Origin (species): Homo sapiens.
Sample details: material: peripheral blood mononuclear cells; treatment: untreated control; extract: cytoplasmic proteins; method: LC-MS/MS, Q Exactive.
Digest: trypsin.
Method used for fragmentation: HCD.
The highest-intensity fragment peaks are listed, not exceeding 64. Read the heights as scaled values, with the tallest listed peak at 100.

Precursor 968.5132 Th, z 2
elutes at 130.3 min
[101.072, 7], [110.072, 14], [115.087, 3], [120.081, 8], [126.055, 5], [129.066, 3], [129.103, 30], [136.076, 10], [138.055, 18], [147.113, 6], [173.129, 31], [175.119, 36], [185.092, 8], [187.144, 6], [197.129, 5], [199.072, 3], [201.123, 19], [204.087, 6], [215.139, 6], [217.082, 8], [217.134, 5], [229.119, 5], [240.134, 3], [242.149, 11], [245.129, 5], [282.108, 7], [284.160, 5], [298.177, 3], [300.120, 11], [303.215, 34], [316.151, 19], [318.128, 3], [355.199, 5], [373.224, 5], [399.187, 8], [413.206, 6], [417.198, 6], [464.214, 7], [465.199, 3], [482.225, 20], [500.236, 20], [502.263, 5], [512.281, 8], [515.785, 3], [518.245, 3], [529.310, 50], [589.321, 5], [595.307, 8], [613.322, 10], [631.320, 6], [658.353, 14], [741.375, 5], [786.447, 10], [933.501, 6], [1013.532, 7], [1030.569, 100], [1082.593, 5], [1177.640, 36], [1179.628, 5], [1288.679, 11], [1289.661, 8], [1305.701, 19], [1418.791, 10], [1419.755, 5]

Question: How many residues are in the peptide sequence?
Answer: Residue count: 16.

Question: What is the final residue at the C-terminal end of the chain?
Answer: R = arginine.

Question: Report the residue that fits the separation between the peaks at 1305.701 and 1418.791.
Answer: The gap comes to 113.090. The residue that fits is leucine or isoleucine (L/I), residue mass 113.084.

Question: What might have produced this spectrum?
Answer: SLDTTLQFPFKEPEKR
Confidence: confident, 99%

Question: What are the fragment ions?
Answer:
m/z 101.072: imm. Q
m/z 120.081: imm. F
m/z 173.129: a2
m/z 175.119: y1
m/z 187.144: internal TL-CO
m/z 197.129: internal TL-H2O
m/z 199.072: internal DT-H2O
m/z 201.123: b2
m/z 215.139: internal TL
m/z 217.082: internal DT
m/z 217.134: internal FP-CO
m/z 229.119: internal LD
m/z 242.149: internal LQ
m/z 245.129: internal FP
m/z 300.120: internal DTT-H2O
m/z 303.215: y2
m/z 316.151: b3
m/z 318.128: internal DTT
m/z 355.199: internal KEP
m/z 373.224: internal PFK
m/z 399.187: b4-H2O
m/z 417.198: b4
m/z 500.236: b5-H2O
m/z 502.263: internal PFKE
m/z 512.281: y4-NH3
m/z 515.785: y8(2+)
m/z 518.245: b5
m/z 529.310: y4
m/z 589.321: y9(2+)
m/z 613.322: b6-H2O
m/z 658.353: y5
m/z 741.375: b7-H2O
m/z 786.447: y6
m/z 1013.532: y8-NH3
m/z 1030.569: y8
m/z 1177.640: y9
m/z 1288.679: y10-NH3
m/z 1305.701: y10
m/z 1418.791: y11

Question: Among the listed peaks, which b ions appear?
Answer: b2, b3, b4 and b5.

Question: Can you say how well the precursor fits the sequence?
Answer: By calculation the m/z is 968.5124, which means an error of +0.9 ppm.

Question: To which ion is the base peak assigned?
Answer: Peak at m/z 1030.569, assigned y8: the last 8 residues (PFKEPEKR), charge 1+.